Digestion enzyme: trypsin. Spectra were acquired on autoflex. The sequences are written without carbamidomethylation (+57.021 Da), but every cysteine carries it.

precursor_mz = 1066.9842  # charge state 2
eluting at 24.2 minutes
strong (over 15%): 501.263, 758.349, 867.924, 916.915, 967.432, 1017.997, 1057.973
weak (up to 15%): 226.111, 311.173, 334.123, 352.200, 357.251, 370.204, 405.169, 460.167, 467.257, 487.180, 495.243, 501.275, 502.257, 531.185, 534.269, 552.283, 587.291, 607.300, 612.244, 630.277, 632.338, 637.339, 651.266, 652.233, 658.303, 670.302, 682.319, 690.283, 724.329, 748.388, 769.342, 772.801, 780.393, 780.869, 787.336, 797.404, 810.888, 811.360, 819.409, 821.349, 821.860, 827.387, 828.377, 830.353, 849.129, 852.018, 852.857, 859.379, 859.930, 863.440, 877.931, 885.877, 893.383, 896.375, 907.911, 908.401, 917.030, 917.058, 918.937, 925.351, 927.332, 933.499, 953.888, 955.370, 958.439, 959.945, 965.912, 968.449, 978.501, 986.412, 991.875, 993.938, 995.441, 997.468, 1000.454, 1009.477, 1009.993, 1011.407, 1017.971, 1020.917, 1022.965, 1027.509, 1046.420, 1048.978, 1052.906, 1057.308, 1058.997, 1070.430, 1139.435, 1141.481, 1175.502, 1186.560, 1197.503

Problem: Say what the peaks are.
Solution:
mz,ion
501.263,y4
534.269,b6-H2O
552.283,b6
612.244,internal-PCPQE
758.349,y6
811.360,y15-NH3++
819.409,y16-H3PO4++
827.387,y7-H3PO4
859.379,y16-H2O++
867.924,y17-H3PO4++
907.911,y17-H2O++
908.401,y17-NH3++
916.915,y17++
925.351,y7
958.439,y18-H2O++
967.432,y18++
993.938,b19++
1017.997,p-H3PO4++
1022.965,y19-NH3++
1057.973,p-H2O++
1186.560,y11-H3PO4
1197.503,y10

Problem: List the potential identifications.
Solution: AQTPPGPSLSGSKS[Phospho]PCPQEK
Chance of being right: 0.98
Not ruled out: nothing close